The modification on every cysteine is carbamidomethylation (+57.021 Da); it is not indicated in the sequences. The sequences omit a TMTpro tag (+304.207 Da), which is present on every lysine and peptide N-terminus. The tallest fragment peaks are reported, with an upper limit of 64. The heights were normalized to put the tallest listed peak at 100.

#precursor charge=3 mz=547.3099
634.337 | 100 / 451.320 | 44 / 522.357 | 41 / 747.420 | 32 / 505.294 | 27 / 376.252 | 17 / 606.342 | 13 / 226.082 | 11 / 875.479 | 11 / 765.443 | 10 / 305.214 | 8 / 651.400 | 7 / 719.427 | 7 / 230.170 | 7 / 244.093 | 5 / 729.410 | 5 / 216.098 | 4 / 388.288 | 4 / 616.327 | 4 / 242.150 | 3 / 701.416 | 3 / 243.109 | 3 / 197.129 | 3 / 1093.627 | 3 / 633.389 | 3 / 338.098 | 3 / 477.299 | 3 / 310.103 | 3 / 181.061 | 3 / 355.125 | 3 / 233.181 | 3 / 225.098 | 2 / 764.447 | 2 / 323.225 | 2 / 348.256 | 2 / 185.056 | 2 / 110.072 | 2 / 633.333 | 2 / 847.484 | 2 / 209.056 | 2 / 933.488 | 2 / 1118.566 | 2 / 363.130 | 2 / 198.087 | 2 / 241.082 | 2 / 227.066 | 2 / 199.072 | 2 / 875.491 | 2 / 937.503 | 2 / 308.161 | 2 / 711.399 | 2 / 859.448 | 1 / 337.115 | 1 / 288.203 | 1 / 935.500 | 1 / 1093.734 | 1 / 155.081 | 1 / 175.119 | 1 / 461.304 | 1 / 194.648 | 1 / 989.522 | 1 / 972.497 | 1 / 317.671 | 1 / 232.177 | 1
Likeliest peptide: AEELQNEAK
Conf.: 99%
Calculated monoisotopic mass: 1638.9074 Da; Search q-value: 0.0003; Protein: Laminin subunit beta-1 isoform X1 (LAMB1, A0A9F2N2G9); Protein positions: 1718-1726; Taxon: Python bivittatus; Precursor neutral mass: 1638.908 Da; Order not shown by the fragments: none
Fragment assignments: b3 (634.337), y1 (451.320), y2 (522.357), b4 (747.420), b2 (505.294), b1 (376.252), a3 (606.342), int(NE-H2O) (226.082), b5 (875.479), y4 (765.443), intact tag (305.214), y3 (651.400), a4 (719.427), int(NE) (244.093), b4-H2O (729.410), int(NE-CO) (216.098), b3-H2O (616.327), int(LQ) (242.150), int(QN) (243.109), y3-H2O (633.389), a2 (477.299), a1 (348.256), a5 (847.484), b7 (1118.566), y5-H2O (875.491), b6 (989.522), b6-NH3 (972.497)

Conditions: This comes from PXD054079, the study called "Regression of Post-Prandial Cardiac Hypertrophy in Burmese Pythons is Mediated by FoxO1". The sample derives from Python bivittatus. Conditions of this sample: material: heart ventricle tissue; mixed: pooled feeding timepoints (TMT multiplex). Digestion protease: trypsin. Mass spectrometer used: Q Exactive HF-X. Where isotope peaks gave a fragment's charge, it was converted to its singly charged m/z.